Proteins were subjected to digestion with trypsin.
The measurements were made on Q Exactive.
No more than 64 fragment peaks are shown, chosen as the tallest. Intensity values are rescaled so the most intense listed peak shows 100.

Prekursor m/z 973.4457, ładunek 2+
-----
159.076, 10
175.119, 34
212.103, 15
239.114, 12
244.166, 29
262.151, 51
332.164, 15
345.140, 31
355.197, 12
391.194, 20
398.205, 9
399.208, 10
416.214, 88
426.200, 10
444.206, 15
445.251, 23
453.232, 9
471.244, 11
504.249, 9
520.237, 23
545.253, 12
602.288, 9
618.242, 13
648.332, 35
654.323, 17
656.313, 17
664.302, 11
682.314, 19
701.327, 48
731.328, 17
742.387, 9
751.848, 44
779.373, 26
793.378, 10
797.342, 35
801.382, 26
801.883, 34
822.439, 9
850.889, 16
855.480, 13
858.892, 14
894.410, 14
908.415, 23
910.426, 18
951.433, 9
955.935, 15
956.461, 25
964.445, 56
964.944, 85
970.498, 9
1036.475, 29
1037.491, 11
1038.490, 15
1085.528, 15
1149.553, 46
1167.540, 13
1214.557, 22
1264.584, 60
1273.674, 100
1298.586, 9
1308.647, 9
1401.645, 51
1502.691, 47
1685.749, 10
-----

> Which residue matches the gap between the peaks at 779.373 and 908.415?
The residue mass of glutamate (E) is 129.043, which matches the gap of 129.042.

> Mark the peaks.
159.076: b(2)
175.119: y(1)
212.103: b(3)-H2O
239.114: internal TH
262.151: y(2)
345.140: b(4)
391.194: y(3)
416.214: a(5)
426.200: b(5)-H2O
444.206: b(5)
520.237: y(4)
545.253: b(6)
648.332: y(5)
654.323: a(7)
664.302: b(7)-H2O
682.314: b(7)
701.327: y(11) 2+
751.848: y(12) 2+
779.373: y(6)
797.342: b(8)
801.382: y(13) 2+
801.883: y(13) 2+ isotope
858.892: y(14) 2+
894.410: y(15) 2+
908.415: y(7)
910.426: b(9)
964.445: parent-H2O 2+
964.944: parent-NH3 2+
1036.475: y(8)
1038.490: b(10)
1149.553: y(9)
1167.540: b(11)
1264.584: y(10)
1401.645: y(11)
1502.691: y(12)

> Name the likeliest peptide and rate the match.
GTADVTHDLQEMKEESR
Conf.: secure
Not ruled out: n/a

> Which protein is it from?
Solute carrier family 2, facilitated glucose transporter member 1 (SLC2A1, P11166, Homo sapiens), residues 233 to 249.

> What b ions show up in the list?
b2, b4, b5, b6, b7, b8, b9, b10 and b11.

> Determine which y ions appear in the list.
y1, y2, y3, y4, y5, y6, y7, y8, y9, y10, y11, y12, y13, y14 and y15.

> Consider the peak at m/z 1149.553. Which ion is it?
At m/z 1149.553 the ion is y(9), which denotes the last 9 residues (LQEMKEESR), charge 1+.